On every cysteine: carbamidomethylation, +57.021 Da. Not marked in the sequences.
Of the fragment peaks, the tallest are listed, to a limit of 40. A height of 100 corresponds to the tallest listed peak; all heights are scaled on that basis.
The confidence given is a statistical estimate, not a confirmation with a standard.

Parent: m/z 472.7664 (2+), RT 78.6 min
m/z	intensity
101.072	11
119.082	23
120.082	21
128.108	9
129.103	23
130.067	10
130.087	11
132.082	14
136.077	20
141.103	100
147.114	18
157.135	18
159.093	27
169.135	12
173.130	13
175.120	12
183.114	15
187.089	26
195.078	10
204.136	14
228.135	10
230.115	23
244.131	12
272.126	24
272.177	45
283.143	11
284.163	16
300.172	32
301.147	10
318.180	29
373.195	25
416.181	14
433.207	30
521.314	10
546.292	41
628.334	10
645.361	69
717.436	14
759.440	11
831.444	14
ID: LWVLDNGK [secure, 99%]
Error: +5.8 ppm
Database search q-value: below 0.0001
Stretches of unproven order: none
Ion assignments: y_1-18 = 129.10, y_1-17 = 130.09, y_1 = 147.11, imm W = 159.09, y_2 = 204.14, a_2 = 272.18, b_2 = 300.17, y_3 = 318.18, y_4-17 = 416.18, y_4 = 433.21, y_5 = 546.29, y_6-17 = 628.33, y_6 = 645.36, y_7 = 831.44

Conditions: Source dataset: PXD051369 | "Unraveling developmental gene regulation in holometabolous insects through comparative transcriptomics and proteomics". The sample was taken from Bombyx mori. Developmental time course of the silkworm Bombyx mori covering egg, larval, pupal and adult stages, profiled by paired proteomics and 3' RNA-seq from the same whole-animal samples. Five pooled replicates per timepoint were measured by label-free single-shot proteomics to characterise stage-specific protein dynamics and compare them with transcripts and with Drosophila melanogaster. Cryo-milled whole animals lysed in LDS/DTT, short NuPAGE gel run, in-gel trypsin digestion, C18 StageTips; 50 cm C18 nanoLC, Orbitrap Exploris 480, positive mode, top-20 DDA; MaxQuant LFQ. The protein sample was treated with trypsin for digestion. MS2 spectra: HCD, acquired on Orbitrap Exploris 480.